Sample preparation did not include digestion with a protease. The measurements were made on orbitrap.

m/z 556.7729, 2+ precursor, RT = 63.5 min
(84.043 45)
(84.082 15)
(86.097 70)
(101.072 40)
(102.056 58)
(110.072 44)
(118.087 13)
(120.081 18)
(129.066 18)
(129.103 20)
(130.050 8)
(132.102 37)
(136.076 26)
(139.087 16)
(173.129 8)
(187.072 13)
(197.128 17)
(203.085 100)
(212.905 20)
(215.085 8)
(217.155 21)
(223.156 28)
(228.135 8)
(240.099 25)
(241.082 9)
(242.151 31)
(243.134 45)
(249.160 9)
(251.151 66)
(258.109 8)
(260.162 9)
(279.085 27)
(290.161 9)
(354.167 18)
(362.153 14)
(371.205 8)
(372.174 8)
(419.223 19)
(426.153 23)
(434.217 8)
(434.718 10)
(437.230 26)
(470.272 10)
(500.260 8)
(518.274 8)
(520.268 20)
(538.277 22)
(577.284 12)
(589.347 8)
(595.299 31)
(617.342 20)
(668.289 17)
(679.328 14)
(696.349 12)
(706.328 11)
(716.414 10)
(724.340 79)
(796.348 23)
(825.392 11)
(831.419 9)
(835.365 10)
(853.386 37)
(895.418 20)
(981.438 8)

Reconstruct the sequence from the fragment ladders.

Given a precursor m/z of 556.7729 and a charge of 2+, the neutral mass equals 1111.531 Da.

From the N-terminus, the b series, with one proton (1.007) as its origin:
b2 251.151: +250.144 = a gap consistent with H + L/I
b3 437.230: +186.079 = W
b4 538.277: +101.047 = T
b5 595.299: +57.022 = G
b6 724.340: +129.041 = E
b7 853.386: +129.046 = E
b8 981.438: +128.052 = Q
What remains between the final b ion and the whole peptide (MH+, less water)? 113.09 = L/I

Sequence with mass gaps: (250.144 Da)WTGEEQL. Leu and Ile weigh the same, so both are written L.

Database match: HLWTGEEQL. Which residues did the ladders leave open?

HL accounts for the 250.144 gap (calc. 250.143).
The peptide's calculated mass is 1111.530 Da.

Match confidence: 99%
Interpreted peaks:
132.102: y1
260.162: y2
251.151: b2
437.230: b3
538.277: b4
595.299: b5
724.340: b6
853.386: b7
981.438: b8
242.151: y2-H2O
243.134: y2-NH3
372.174: y3-NH3
419.223: b3-H2O
520.268: b4-H2O
577.284: b5-H2O
706.328: b6-H2O
223.156: a2
696.349: a6
825.392: a7
187.072: internal GE
240.099: internal EQ-H2O
258.109: internal EQ
86.097: imm L/I
101.072: imm Q
102.056: imm E
110.072: imm H